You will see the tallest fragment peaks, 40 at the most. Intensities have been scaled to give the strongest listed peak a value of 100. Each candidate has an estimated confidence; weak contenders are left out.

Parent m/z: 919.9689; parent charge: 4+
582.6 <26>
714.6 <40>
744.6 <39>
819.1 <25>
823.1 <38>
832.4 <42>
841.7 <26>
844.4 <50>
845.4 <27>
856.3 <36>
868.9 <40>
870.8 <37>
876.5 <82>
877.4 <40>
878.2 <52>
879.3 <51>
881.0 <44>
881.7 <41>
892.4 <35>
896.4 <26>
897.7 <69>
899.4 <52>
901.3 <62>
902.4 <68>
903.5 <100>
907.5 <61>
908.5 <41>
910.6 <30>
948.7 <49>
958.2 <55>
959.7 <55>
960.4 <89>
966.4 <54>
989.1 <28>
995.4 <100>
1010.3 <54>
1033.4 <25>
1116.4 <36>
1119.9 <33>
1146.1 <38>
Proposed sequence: unknown

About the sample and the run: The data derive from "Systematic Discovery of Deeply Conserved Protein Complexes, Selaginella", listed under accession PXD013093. Species of origin: Selaginella moellendorffii. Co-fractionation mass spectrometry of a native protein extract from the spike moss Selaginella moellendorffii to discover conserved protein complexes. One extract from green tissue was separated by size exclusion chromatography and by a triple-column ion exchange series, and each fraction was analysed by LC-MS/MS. Sample details: run type: fraction series; material: green tissue; extract: native protein extract, size exclusion chromatography; fraction: SEC fraction 03. Protease: trypsin. The instrument was Orbitrap Fusion Lumos. Fragments were measured at unit resolution, so match them within 0.5 m/z.